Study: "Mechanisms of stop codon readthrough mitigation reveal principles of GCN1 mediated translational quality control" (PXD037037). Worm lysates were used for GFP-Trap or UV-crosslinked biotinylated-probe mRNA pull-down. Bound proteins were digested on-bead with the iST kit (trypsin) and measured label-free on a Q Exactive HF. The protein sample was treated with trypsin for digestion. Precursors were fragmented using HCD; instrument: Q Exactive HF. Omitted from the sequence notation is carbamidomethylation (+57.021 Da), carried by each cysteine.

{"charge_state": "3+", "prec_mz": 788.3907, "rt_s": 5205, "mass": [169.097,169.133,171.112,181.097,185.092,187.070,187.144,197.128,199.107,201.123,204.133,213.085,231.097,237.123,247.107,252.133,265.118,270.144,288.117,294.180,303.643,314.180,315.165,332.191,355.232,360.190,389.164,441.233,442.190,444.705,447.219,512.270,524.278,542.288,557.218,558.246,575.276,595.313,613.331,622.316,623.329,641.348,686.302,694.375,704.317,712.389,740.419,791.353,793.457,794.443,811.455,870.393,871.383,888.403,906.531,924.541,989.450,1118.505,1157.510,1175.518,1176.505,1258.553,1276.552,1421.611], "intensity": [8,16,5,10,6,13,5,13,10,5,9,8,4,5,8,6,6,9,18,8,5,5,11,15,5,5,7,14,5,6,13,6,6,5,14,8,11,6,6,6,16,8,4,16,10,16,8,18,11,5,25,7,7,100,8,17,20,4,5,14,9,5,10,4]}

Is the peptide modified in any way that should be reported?
Negative.

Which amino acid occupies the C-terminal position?
K, lysine.

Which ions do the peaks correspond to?
mz,ion
204.133,y2+ +GK
332.191,y3+ +Q
447.219,y4+ +D
575.276,y5+ +Q
704.317,y6+ +E
791.353,y7+ +S
888.403,y8+ +P
444.705,y8++
989.450,y9+ +T
1118.505,y10+ +E
1175.518,y11+ +G
1276.552,y12+ +T
169.097,b2+ +AP
270.144,b3+ +T
512.270,b5+ +IE
712.389,b7+ +TV
811.455,b8+ +V
924.541,b9+ +L
314.180,y3-H2O+
315.165,y3-NH3+
558.246,y5-NH3+
686.302,y6-H2O+
870.393,y8-H2O+
871.383,y8-NH3+
1157.510,y11-H2O+
1258.553,y12-H2O+
1421.611,y13-H2O+
252.133,b3-H2O+
595.313,b6-H2O+
694.375,b7-H2O+
906.531,b9-H2O+
171.112,int PT-CO
181.097,int PT-H2O
185.092,int PS
187.070,int GE
199.107,int PT
201.123,int TV
213.085,int ET-H2O
231.097,int ET
237.123,int YT-CO
247.107,int YT-H2O
265.118,int YT
288.117,int TGE
389.164,int TGET
441.233,int PTIE
442.190,int PSEQ
557.218,int PSEQD
641.348,int PTIETV

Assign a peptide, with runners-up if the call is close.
{"APTIETVVLYTGETPSEQDQGK": 0.99}

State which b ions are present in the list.
b2, b3, b5, b7, b8 and b9.

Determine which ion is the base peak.
The ion y8+ accounts for m/z 888.403: the last 8 residues (PSEQDQGK), charge 1+.